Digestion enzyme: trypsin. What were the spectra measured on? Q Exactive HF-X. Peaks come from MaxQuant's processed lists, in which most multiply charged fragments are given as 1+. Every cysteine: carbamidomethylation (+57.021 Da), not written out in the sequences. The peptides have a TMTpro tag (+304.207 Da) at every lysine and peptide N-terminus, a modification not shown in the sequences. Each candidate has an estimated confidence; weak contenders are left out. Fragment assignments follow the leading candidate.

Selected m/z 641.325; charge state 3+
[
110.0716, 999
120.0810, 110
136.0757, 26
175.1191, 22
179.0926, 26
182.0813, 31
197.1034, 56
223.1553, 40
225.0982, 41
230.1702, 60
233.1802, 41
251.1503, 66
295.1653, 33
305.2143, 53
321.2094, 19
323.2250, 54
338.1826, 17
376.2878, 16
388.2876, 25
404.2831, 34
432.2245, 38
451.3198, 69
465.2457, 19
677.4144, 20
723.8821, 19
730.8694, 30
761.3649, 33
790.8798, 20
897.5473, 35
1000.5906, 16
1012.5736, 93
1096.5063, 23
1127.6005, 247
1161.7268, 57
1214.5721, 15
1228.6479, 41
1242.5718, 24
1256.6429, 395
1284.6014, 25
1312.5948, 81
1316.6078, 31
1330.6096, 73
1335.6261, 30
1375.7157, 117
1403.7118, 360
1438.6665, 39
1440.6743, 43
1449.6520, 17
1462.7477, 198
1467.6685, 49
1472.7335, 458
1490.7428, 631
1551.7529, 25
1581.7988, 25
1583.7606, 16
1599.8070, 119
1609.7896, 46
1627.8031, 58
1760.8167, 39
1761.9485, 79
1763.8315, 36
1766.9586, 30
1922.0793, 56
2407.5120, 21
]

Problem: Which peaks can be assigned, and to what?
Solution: 182.0813 y1, 295.1653 y2, 432.2245 y3, 465.2457 b1, 897.5473 b2, 1012.5736 b3, 1127.6005 b4, 1256.6429 b5, 1403.7118 b6, 1490.7428 b7, 1627.8031 b8, 1472.7335 b7-H2O, 1609.7896 b8-H2O, 1228.6479 a5, 1375.7157 a6, 1462.7477 a7, 1599.8070 a8, 197.1034 int SH-CO, 223.1553 int HL-CO, 225.0982 int SH, 251.1503 int HL, 338.1826 int SHL, 110.0716 Imm-H, 120.0810 Imm-F, 136.0757 Imm-Y, 305.2143 cleaved tag

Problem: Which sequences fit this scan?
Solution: CKDDEFSHLY
Estimated probability: 99%
Lower-ranked matches: none

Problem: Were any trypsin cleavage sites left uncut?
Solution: Yes: after K2 (1 in all).

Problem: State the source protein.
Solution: Calreticulin (CALR, A0A9F2WBT7), residues 162 to 171.

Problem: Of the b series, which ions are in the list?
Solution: b1, b2, b3, b4, b5, b6, b7 and b8.